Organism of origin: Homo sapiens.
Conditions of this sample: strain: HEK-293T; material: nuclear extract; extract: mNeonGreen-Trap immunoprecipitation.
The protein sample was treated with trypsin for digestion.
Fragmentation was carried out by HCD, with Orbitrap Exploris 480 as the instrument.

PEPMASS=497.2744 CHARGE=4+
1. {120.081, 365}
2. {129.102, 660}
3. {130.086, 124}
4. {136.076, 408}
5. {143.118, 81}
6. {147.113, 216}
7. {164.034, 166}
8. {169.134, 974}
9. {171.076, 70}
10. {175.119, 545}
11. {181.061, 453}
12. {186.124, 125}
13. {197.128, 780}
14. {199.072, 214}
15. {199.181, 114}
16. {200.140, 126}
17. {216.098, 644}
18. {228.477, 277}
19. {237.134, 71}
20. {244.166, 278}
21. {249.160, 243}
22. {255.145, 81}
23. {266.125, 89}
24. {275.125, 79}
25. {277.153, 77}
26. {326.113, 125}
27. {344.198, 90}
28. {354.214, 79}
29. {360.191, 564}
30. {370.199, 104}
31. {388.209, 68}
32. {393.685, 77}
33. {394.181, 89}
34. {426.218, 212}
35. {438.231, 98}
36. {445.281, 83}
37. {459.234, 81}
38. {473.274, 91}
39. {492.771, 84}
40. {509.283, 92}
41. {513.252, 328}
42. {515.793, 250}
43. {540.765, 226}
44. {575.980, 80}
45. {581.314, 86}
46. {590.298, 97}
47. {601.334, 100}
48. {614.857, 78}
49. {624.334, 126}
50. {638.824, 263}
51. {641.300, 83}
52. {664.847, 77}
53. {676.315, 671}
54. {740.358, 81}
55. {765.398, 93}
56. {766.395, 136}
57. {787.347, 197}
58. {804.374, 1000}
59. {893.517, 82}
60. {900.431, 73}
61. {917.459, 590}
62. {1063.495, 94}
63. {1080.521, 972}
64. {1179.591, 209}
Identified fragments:
147.113  y(1)
244.166  y(2)
509.283  y(4)
255.145  y(4)^2+
893.517  y(8)
515.793  y(9)^2+
344.198  y(9)^3+
614.857  y(11)^2+
129.102  y(1)-H2O
130.086  y(1)-NH3
354.214  y(3)-H2O
740.358  b(7)-H2O
492.771  precursor-H2O^4+
Leading candidate: EDTQKGVVVHGLTLHQPK
Estimated confidence: fairly confident
Modifications: none; Elemental formula: C87H144N26O27; Calculated monoisotopic mass: 1985.0694 Da; Intensity explained: 14%; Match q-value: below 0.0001; Precursor neutral mass: 1985.068 Da; Order taken from the database: E1-V7, G11-L14, H15-Q16
Apparently also in the isolation window: SQPVYIQYSNHR (3+), giving y(1) 175.119, b(2) 216.098, y(3) 426.218, y(4) 513.252, y(5) 676.315, y(6) 804.374, y(7) 917.459, y(8) 1080.521, y(9) 1179.591